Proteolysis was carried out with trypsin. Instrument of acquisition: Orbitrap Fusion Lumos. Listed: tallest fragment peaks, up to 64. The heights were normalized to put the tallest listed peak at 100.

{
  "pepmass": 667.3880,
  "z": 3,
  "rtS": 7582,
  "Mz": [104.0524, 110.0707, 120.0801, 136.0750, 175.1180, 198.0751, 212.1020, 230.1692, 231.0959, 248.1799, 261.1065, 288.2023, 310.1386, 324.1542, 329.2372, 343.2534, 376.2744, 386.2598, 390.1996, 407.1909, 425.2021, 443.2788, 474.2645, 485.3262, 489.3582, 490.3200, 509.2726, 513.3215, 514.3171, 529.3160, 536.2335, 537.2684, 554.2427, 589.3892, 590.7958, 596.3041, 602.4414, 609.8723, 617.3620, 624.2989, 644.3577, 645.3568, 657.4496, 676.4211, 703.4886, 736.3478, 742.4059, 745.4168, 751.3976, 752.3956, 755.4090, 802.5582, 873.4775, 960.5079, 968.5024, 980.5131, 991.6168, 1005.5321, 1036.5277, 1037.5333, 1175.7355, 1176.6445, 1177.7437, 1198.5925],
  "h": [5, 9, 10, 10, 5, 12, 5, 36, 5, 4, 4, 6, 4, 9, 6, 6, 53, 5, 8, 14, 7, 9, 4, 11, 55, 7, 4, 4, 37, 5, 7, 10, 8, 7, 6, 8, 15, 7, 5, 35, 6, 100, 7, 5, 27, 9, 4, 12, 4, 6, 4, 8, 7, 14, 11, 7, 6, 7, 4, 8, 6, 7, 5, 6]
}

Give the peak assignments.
{"376.2744": "y1 +K[+229.1629]", "489.3582": "y2 +I", "602.4414": "y3 +L", "703.4886": "y4 +T", "802.5582": "y5 +V", "443.2788": "b2 +[+229.1629]-NV", "514.3171": "b3 +A", "645.3568": "b4 +M", "742.4059": "b5 +P", "968.5024": "b7 +PE", "1198.5925": "b9 +TE", "617.3620": "a4", "231.0959": "internal ET", "324.1542": "internal PPE", "425.2021": "internal PPET", "554.2427": "internal PPETE", "104.0524": "M immonium", "230.1692": "intact tag"}

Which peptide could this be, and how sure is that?
[+229.1629]-NVAMPPETEVTLIK[+229.1629] (very strong)

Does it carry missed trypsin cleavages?
No missed sites.

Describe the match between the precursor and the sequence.
The error is -0.4 ppm relative to the theoretical m/z of 667.3883.